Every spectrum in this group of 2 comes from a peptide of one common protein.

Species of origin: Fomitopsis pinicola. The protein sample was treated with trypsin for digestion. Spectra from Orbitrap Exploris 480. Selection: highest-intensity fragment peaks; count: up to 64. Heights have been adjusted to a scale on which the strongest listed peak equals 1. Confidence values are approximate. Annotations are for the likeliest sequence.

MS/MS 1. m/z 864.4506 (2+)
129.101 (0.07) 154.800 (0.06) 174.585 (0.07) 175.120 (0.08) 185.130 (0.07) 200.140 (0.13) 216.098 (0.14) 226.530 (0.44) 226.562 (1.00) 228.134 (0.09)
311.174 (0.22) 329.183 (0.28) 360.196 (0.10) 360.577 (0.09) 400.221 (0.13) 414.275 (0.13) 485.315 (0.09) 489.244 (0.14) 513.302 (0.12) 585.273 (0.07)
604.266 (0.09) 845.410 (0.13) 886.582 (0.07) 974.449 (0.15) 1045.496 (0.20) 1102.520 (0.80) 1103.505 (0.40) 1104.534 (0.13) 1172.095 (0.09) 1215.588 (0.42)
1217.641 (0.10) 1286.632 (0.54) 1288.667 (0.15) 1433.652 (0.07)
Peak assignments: 175.120 (y1 +R) | 360.196 (y3 +NA) | 489.244 (y4 +E) | 604.266 (y5 +D) | 845.410 (y7 +LQ) | 974.449 (y8 +E) | 1045.496 (y9 +A) | 1102.520 (y10 +G) | 1215.588 (y11 +L) | 1286.632 (y12 +A) | 329.183 (b3 +ITN) | 513.302 (b5 +IA) | 311.174 (b3-H2O) | 185.130 (internal IA) | 200.140 (internal NI-CO) | 216.098 (internal TN) | 228.134 (internal NI) | 400.221 (internal TNIA)
Likeliest peptide: ITNIALGAELQDENAR
Probability correct: 0.99
Other candidates: n/a

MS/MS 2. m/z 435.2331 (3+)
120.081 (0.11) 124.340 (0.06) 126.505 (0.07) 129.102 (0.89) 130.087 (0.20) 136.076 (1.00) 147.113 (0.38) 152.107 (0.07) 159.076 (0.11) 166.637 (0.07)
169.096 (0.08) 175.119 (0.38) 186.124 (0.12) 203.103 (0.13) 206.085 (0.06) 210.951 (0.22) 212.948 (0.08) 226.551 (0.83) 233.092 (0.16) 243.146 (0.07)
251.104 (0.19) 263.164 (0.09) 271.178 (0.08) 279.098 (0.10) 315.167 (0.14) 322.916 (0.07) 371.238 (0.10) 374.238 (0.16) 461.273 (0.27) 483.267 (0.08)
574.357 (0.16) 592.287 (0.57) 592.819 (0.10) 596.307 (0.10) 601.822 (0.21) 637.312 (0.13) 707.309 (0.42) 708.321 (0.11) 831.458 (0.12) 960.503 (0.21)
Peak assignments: 147.113 (y1 +K) | 374.238 (y4 +GGI) | 461.273 (y5 +S) | 574.357 (y6 +L) | 831.458 (y8 +QE) | 960.503 (y9 +E) | 601.822 (y12++ +GGK) | 159.076 (b2 +TG) | 129.102 (y1-H2O) | 130.087 (y1-NH3) | 592.819 (y12-H2O++) | 243.146 (internal GGK) | 315.167 (internal GKE)
Likeliest peptide: TGGKEQELSGGIK
Probability correct: 0.99
Other candidates: n/a

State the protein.
FK506-binding protein (FOMPIDRAFT_1024919, S8DYZ1, Fomitopsis schrenkii).

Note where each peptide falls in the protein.
ITNIALGAELQDENAR (30-45), TGGKEQELSGGIK (261-273).

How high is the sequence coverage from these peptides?
Coverage by residue: 29 of 374 (8%).